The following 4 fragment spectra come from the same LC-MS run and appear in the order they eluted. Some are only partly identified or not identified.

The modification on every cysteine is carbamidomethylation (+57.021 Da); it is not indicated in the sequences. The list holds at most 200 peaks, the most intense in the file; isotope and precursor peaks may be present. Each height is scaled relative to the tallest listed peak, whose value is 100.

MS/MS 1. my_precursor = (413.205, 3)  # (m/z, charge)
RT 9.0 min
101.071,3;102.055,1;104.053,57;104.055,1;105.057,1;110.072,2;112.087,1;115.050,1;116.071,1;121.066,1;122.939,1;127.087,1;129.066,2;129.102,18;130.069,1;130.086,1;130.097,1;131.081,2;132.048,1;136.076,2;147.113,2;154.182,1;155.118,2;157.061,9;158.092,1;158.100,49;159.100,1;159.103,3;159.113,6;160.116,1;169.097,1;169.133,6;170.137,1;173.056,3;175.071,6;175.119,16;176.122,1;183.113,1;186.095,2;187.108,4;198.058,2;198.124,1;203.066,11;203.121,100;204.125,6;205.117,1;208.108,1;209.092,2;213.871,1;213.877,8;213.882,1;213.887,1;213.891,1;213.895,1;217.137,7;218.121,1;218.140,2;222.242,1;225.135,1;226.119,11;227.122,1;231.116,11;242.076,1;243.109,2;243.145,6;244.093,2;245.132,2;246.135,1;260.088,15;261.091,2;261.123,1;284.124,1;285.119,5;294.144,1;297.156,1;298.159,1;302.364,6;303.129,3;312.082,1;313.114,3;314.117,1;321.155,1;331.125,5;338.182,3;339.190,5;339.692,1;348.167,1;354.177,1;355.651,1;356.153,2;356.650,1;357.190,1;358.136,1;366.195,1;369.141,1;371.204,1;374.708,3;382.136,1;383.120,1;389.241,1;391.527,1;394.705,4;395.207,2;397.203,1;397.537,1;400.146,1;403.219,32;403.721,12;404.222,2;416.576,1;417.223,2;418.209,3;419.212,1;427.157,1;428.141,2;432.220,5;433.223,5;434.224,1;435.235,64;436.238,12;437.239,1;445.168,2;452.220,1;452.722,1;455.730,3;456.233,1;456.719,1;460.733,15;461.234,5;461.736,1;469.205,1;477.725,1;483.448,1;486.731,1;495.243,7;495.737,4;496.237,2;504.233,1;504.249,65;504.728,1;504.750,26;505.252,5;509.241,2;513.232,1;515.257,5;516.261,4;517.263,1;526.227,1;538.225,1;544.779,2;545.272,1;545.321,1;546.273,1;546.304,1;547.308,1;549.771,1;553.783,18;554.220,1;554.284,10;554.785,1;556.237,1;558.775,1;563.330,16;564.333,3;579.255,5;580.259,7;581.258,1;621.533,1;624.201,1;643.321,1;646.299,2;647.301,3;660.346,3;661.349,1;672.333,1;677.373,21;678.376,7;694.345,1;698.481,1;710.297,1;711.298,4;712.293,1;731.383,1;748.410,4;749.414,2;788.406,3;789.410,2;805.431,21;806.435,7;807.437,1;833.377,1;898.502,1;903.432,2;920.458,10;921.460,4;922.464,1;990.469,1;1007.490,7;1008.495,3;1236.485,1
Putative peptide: MVSDGANKPYR [near certain]
Theoretical neutral mass: 1236.5921 Da | Intensity explained: 74% | Stretches of unproven order: none
Fragment ions: internal GA-28 = 101.071; M immonium = 104.053; M immonium isotope = 105.057; R-17 immonium = 112.087; internal GA = 129.066; internal GA isotope = 130.069; Y immonium = 136.076; y1-17 = 158.092; internal VS-28 = 159.113; internal VS-28 isotope = 160.116; internal VS-18 = 169.097; internal DG = 173.056; internal SD-28 = 175.071; y1 = 175.119; y1 isotope = 176.122; internal VS = 187.108; internal SD = 203.066; a2 = 203.121; a2 isotope = 204.125; y3^2 = 218.121; b2 = 231.116; internal SDG-18 = 242.076; internal GAN = 243.109; internal NK = 243.145; internal DGA = 244.093; internal SDG = 260.088; internal SDG isotope = 261.091; internal PY = 261.123; y2-17 = 321.155; internal SDGA = 331.125; y2 = 338.182; y5^2 = 339.190; y5^2 isotope = 339.692; internal DGAN = 358.136; y6-17^2 = 366.195; internal GANK = 371.204; y6^2 = 374.708; y7-17^2 = 394.705; y7-17^2 isotope = 395.207; y7^2 = 403.219; y7^2 isotope = 403.721; y7^2 2nd isotope = 404.222; y3-18 = 417.223; y3-17 = 418.209; y3-17 isotope = 419.212; y3 = 435.235; y3 isotope = 436.238; y3 2nd isotope = 437.239; y8-17^2 = 452.220; y8-17^2 isotope = 452.722; y8^2 = 460.733; y8^2 isotope = 461.234; y8^2 2nd isotope = 461.736; y9-18^2 = 495.243; y9-17^2 = 495.737; y9-17^2 isotope = 496.237; y9^2 = 504.249; y9^2 isotope = 504.750; y9^2 2nd isotope = 505.252; y10-18^2 = 544.779; y10-17^2 = 545.272; y4-18 = 545.321; y4-17 = 546.304; y4-17 isotope = 547.308; y10^2 = 553.783; y10^2 isotope = 554.284; y10^2 2nd isotope = 554.785; y4 = 563.330; y4 isotope = 564.333; y5-17 = 660.346; y5-17 isotope = 661.349; y5 = 677.373; y5 isotope = 678.376; y6-17 = 731.383; y6 = 748.410; y6 isotope = 749.414; y7-17 = 788.406; y7-17 isotope = 789.410; y7 = 805.431; y7 isotope = 806.435; y7 2nd isotope = 807.437; y8-17 = 903.432; y8 = 920.458; y8 isotope = 921.460; y8 2nd isotope = 922.464; y9-17 = 990.469; y9 = 1007.490; y9 isotope = 1008.495

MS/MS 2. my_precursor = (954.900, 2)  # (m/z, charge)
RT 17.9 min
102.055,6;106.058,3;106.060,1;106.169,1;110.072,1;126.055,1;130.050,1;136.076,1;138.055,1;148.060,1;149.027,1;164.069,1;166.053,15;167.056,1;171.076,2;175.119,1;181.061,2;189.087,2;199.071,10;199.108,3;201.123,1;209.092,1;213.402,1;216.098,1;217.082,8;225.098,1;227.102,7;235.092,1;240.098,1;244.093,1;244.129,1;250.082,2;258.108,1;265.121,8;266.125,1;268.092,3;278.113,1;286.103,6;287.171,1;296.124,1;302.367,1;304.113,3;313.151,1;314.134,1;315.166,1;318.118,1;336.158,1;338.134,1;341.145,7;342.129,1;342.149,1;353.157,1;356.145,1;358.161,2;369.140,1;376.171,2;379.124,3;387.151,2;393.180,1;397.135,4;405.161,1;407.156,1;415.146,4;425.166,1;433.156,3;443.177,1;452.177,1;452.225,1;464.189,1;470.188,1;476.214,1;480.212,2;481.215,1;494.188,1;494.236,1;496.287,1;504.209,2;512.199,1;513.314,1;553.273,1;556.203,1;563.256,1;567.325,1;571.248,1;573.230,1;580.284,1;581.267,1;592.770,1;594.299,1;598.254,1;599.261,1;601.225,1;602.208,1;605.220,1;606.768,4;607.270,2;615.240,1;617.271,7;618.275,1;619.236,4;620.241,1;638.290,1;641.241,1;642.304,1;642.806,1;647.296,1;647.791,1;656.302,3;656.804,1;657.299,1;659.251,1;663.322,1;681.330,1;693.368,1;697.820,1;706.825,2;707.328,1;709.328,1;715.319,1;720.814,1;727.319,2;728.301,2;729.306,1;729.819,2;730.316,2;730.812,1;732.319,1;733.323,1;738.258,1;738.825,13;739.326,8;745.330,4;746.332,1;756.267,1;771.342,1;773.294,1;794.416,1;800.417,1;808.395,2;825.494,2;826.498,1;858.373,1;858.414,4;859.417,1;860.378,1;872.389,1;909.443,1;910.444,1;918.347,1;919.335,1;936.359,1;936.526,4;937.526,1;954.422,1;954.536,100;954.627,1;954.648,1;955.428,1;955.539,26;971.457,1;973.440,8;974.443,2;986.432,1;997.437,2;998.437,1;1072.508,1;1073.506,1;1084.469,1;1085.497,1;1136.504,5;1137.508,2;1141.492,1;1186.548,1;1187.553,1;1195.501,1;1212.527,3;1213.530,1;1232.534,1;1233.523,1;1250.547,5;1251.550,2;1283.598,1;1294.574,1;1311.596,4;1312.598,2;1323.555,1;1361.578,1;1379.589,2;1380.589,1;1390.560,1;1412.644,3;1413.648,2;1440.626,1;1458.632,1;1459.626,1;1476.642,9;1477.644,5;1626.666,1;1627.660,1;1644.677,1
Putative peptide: ESSEPENYDIQHSGAVM(+15.99) [near certain]
Theoretical neutral mass: 1907.7843 Da | Intensity explained: 49% | Stretches of unproven order: E1-S2
Fragment ions: a1 = 102.055; H immonium = 110.072; Y immonium = 136.076; y1 = 166.053; y1 isotope = 167.056; a2 = 189.087; b2-18 = 199.071; internal EP-28 = 199.108; y2-64 = 201.123; internal EP-18 = 209.092; internal SGA = 216.098; b2 = 217.082; internal HS = 225.098; internal EP = 227.102; internal EN = 244.093; y2 = 265.121; internal QH = 266.125; internal NY = 278.113; b3-18 = 286.103; internal SEP-18 = 296.124; b3 = 304.113; internal SEP = 314.134; internal SGAV = 315.166; y3 = 336.158; internal EPE-18 = 338.134; internal PEN = 341.145; internal PEN isotope = 342.149; internal QHS = 353.157; internal EPE = 356.145; y4 = 393.180; a4 = 405.161; internal ENY = 407.156; b4-18 = 415.146; b4 = 433.156; internal SEPE = 443.177; internal EPEN = 470.188; y5 = 480.212; y5 isotope = 481.215; internal DIQH = 494.236; internal PENY = 504.209; b5-18 = 512.199; y6-64 = 553.273; y6-18 = 599.261; y6 = 617.271; y6 isotope = 618.275; internal PENYD = 619.236; internal PENYD isotope = 620.241; b6-18 = 641.241; b6 = 659.251; y7-64 = 681.330; y13-64^2 = 706.825; y13-64^2 isotope = 707.328; y7-18 = 727.319; y7-17 = 728.301; y7-17 isotope = 729.306; y13-18^2 = 729.819; y13-17^2 = 730.316; y13-17^2 isotope = 730.812; internal PENYDI = 732.319; internal PENYDI isotope = 733.323; y13^2 = 738.825; y13^2 isotope = 739.326; y7 = 745.330; y7 isotope = 746.332; b7-17 = 756.267; b7 = 773.294; y8-64 = 794.416; y8 = 858.414; y8 isotope = 859.417; y9-64 = 909.443; y9-64 isotope = 910.444; b8-18 = 918.347; b8-17 = 919.335; b8 = 936.359; y9 = 973.440; y9 isotope = 974.443; y10-64 = 1072.508; y10-64 isotope = 1073.506; y10 = 1136.504; y10 isotope = 1137.508; y11-64 = 1186.548; y11-64 isotope = 1187.553; y11-18 = 1232.534; y11 = 1250.547; y11 isotope = 1251.550; y12-18 = 1361.578; y12 = 1379.589; y12 isotope = 1380.589; y13-64 = 1412.644; y13-64 isotope = 1413.648; y13-18 = 1458.632; y13-17 = 1459.626; y13 = 1476.642; y13 isotope = 1477.644; b15-18 = 1626.666; b15-18 isotope = 1627.660; b15 = 1644.677

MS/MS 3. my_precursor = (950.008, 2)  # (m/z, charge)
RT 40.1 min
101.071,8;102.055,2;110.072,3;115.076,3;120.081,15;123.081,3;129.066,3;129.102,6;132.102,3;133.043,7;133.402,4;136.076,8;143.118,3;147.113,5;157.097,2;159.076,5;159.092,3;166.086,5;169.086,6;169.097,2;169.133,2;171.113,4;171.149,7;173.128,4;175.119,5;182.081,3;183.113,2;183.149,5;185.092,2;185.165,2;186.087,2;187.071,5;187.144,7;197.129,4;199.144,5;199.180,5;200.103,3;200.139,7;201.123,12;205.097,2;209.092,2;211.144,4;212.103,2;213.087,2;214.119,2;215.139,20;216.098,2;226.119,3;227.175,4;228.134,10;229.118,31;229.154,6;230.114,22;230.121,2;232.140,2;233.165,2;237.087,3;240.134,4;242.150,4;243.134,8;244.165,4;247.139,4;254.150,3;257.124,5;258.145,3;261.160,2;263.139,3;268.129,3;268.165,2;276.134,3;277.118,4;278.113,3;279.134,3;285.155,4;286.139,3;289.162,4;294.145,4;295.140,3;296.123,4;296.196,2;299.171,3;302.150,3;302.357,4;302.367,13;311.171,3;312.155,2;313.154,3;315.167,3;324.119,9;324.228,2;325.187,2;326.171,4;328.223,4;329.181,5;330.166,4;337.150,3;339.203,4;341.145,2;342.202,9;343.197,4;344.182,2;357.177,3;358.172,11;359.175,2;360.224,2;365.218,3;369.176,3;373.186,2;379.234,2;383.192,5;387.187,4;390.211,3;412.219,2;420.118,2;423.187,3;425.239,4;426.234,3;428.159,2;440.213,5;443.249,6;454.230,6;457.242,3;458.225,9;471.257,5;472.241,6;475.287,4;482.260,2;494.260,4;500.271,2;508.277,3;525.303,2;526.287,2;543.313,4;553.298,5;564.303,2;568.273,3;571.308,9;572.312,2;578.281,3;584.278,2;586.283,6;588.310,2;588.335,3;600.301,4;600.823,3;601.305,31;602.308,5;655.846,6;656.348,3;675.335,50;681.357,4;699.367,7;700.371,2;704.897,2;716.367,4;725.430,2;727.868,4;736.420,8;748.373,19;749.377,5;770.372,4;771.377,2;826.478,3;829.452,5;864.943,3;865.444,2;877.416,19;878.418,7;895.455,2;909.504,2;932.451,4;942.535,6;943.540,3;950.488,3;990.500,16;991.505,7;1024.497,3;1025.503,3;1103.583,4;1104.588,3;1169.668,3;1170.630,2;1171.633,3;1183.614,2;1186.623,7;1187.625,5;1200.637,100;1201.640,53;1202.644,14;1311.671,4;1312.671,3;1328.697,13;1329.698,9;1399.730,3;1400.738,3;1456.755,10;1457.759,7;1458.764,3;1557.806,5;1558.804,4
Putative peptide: not identified

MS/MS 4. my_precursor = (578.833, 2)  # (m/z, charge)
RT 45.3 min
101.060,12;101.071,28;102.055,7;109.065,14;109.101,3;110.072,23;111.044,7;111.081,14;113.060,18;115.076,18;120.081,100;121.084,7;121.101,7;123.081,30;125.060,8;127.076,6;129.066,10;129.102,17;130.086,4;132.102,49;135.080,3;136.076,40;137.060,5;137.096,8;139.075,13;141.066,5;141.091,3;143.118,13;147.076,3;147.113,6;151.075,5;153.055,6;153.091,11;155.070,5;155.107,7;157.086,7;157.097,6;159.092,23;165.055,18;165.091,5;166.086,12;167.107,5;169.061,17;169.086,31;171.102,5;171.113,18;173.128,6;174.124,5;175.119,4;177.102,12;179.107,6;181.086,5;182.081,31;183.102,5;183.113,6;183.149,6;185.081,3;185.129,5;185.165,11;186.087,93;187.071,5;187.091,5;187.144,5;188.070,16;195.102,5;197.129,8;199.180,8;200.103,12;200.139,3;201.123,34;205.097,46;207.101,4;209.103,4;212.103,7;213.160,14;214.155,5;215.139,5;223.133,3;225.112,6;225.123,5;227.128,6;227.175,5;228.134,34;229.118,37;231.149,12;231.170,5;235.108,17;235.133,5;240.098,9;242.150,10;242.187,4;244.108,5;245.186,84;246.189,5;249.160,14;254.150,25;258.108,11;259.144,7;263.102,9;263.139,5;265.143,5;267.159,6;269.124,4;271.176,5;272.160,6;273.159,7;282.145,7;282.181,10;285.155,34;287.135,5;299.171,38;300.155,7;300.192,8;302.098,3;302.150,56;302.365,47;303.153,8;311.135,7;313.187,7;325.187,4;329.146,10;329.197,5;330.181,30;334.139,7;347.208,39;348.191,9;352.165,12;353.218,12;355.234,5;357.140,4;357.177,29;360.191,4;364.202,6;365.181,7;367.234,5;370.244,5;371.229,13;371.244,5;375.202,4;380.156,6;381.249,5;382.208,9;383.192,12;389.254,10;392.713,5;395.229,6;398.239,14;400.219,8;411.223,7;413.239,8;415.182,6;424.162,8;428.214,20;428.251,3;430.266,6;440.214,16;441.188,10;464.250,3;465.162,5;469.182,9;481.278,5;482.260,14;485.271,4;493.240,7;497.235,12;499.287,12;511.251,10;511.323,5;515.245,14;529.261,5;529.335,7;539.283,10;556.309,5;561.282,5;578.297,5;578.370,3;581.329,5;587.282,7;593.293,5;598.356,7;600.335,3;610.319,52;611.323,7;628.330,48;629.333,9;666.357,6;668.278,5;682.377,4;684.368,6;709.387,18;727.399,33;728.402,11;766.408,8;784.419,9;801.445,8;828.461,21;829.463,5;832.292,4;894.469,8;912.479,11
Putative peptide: VEQASLVGQLL [near certain]
Theoretical neutral mass: 1155.6499 Da | Intensity explained: 31% | Stretches of unproven order: V1-E2
Fragment ions: Q immonium = 101.071; E immonium = 102.055; y1 = 132.102; a2 = 201.123; y2-18 = 227.175; b2 = 229.118; y2 = 245.186; y2 isotope = 246.189; internal ASL-18 = 254.150; internal QAS-18 = 269.124; internal ASL = 272.160; internal SLV-18 = 282.181; internal VGQ = 285.155; internal QAS = 287.135; internal GQL = 299.171; internal SLV = 300.192; internal EQA-18 = 311.135; internal EQA = 329.146; y3-18 = 355.234; b3 = 357.177; internal ASLV = 371.229; internal LVGQ = 398.239; a4 = 400.219; y4-17 = 413.239; b4 = 428.214; y4 = 430.266; b5-18 = 497.235; b5 = 515.245; y5 = 529.335; a6 = 600.335; b6-18 = 610.319; b6-18 isotope = 611.323; b6 = 628.330; b6 isotope = 629.333; b7-18 = 709.387; b7 = 727.399; b7 isotope = 728.402; b8-18 = 766.408; b8 = 784.419; b9-18 = 894.469; b9 = 912.479

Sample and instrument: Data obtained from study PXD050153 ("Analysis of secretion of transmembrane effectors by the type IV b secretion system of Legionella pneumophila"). The sample was sourced from Legionella pneumophila. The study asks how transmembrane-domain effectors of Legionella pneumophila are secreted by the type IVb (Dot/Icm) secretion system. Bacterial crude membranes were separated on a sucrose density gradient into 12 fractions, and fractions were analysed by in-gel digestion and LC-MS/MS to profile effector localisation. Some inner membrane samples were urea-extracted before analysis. Proteolysis: trypsin. Mass spectrometer: Q Exactive. Fragmentation method: HCD.